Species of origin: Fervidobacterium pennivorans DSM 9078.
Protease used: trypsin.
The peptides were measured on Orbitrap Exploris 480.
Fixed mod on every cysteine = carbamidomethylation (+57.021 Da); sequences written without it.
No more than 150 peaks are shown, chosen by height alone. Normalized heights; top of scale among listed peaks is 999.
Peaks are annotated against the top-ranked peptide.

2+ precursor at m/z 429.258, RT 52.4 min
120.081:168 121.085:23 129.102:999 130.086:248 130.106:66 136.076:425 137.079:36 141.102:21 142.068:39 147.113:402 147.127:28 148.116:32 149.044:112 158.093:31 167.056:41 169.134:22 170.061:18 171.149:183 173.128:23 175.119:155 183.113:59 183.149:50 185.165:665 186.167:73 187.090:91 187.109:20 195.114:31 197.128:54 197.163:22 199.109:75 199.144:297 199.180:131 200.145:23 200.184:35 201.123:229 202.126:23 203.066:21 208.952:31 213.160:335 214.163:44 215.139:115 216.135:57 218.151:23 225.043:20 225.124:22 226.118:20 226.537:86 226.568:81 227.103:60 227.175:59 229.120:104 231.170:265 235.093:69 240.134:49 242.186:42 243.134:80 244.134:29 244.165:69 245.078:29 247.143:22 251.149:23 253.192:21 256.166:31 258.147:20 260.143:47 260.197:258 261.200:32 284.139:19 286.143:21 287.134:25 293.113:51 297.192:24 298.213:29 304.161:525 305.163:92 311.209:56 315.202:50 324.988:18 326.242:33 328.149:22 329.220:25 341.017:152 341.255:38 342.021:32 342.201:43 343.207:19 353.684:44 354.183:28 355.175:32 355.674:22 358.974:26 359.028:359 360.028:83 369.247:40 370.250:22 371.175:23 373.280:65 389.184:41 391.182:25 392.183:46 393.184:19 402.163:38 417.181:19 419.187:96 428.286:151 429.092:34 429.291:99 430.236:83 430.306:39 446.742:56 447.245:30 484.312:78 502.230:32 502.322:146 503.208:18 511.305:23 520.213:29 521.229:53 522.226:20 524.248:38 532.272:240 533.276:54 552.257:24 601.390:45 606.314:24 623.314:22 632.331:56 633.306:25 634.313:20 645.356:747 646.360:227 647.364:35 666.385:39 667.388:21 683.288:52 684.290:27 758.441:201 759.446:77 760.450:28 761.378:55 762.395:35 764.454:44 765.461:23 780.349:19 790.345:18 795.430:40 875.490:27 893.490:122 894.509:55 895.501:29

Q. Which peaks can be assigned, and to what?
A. 158.093 y1-NH3, 175.119 y1, 185.165 a2, 186.167 a2 iso1, 213.160 b2, 214.163 b2 iso1, 287.134 y2-NH3, 304.161 y2, 305.163 y2 iso1, 326.242 b3, 342.201 internal-LID, 343.207 internal-LID iso1, 402.163 y3-NH3, 419.187 y3, 532.272 y4, 533.276 y4 iso1, 645.356 y5, 646.360 y5 iso1, 647.364 y5 iso2, 758.441 y6, 759.446 y6 iso1, 760.450 y6 iso2

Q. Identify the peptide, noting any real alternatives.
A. VLLIDER
Match confidence: 0.95
Runners-up: none close

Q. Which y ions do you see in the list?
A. y1, y2, y3, y4, y5 and y6.

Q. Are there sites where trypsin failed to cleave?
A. No.